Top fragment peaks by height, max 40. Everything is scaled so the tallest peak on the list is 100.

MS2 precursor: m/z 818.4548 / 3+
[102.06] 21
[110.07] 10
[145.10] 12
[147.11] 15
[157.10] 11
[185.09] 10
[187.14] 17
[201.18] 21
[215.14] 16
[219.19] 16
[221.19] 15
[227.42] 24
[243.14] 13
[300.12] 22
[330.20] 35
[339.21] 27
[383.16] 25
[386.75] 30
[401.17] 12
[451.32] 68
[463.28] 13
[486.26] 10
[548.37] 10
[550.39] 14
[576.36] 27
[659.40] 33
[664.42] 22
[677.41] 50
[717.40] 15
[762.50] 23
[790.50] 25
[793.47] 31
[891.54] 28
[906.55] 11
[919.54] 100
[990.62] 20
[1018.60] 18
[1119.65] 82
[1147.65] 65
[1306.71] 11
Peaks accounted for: no ion series assigned
Peptide candidates: no peptide assigned
Measured neutral mass: 2452.343 Da

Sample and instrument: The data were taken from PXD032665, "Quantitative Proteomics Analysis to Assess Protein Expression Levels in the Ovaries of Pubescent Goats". The sample analysed here came from Capra hircus. The proteins were cleaved with trypsin. Measured on Q Exactive HF.